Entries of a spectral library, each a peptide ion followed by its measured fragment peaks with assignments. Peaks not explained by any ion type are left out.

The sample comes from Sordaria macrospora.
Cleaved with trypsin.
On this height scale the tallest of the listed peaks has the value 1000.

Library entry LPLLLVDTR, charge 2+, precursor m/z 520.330
mz[72.080] = 47 immonium V
mz[86.097] = 481 immonium L/I
mz[175.119] = 56 y(1)
mz[183.149] = 655 a(2)
mz[199.180] = 76 LL-28 internal
mz[211.144] = 811 b(2)
mz[227.176] = 87 LL internal
mz[259.140] = 17 y(2)-17
mz[276.166] = 1000 y(2)
mz[324.228] = 479 b(3)
mz[391.194] = 77 y(3)
mz[409.317] = 116 a(4)
mz[437.313] = 169 b(4)
mz[463.785] = 121 y(8)^2
mz[490.261] = 244 y(4)
mz[536.379] = 22 PLLLV internal
mz[550.392] = 37 b(5)
mz[603.346] = 619 y(5)
mz[651.409] = 71 PLLLVD internal
mz[716.430] = 792 y(6)
mz[764.487] = 24 b(7)
mz[829.514] = 517 y(7)
mz[926.569] = 163 y(8)
Certainty: 99%

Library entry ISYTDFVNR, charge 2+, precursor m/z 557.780
mz[86.097] = 1000 immonium L/I
mz[120.081] = 65 immonium F
mz[136.075] = 528 immonium Y
mz[173.128] = 236 a(2)
mz[175.119] = 86 y(1)
mz[183.113] = 34 b(2)-18
mz[201.123] = 182 b(2)
mz[223.108] = 64 SY-28 internal
mz[237.123] = 65 YT-28 internal
mz[251.103] = 18 SY internal
mz[265.118] = 42 YT internal
mz[272.135] = 34 y(2)-17
mz[289.161] = 43 y(2)
mz[346.177] = 40 b(3)-18
mz[388.229] = 80 y(3)
mz[492.227] = 37 y(8)-18^2
mz[535.298] = 331 y(4)
mz[633.293] = 22 y(5)-17
mz[650.326] = 287 y(5)
mz[751.373] = 413 y(6)
mz[896.426] = 21 y(7)-18
mz[914.434] = 318 y(7)
mz[1001.468] = 476 y(8)
Certainty: 99%

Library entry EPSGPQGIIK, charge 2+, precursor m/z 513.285
mz[84.081] = 168 immonium K-17
mz[129.102] = 304 y(1)-18
mz[130.086] = 431 y(1)-17
mz[145.060] = 215 SG internal
mz[147.113] = 1000 y(1)
mz[186.088] = 91 QG internal
mz[199.107] = 114 a(2)
mz[209.092] = 820 b(2)-18
mz[226.118] = 309 PQ internal
mz[260.197] = 514 y(2)
mz[283.138] = 146 GPQ internal
mz[296.122] = 182 b(3)-18
mz[328.210] = 262 y(6)^2
mz[353.144] = 173 b(4)-18
mz[370.171] = 95 SGPQ internal
mz[396.225] = 153 PQGI internal
mz[430.303] = 707 y(4)
mz[467.225] = 193 PSGPQ internal
mz[541.334] = 171 y(5)-17
mz[578.254] = 150 b(6)-18
mz[635.277] = 502 b(7)-18
mz[655.414] = 966 y(6)
mz[712.430] = 614 y(7)
mz[799.466] = 750 y(8)
Certainty: 99%

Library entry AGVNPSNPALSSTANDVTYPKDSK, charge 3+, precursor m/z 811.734
mz[169.097] = 111 PA internal
mz[212.103] = 101 NP internal
mz[214.119] = 216 VN internal
mz[226.155] = 77 PK internal
mz[228.134] = 267 b(3)
mz[234.145] = 300 y(2)
mz[271.140] = 119 GVN internal
mz[281.123] = 140 NPS-18 internal
mz[299.134] = 226 NPS internal
mz[341.181] = 69 PKD internal
mz[342.177] = 205 b(4)
mz[349.172] = 79 y(3)
mz[467.224] = 81 PSNPA internal
mz[556.306] = 98 y(5)-18
mz[574.317] = 1000 y(5)
mz[580.306] = 80 PSNPAL internal
mz[623.275] = 106 b(7)-17
mz[640.302] = 66 b(7)
mz[737.382] = 283 y(6)
mz[838.430] = 449 y(7)
mz[937.503] = 154 y(8)
mz[1046.499] = 120 y(20)^2
mz[1052.519] = 74 y(9)
mz[1166.555] = 146 y(10)
mz[1237.606] = 125 y(11)
mz[1338.632] = 160 y(12)
mz[1425.674] = 109 y(13)
mz[1512.714] = 363 y(14)
mz[1625.792] = 71 y(15)
mz[1793.892] = 358 y(17)
Certainty: 99%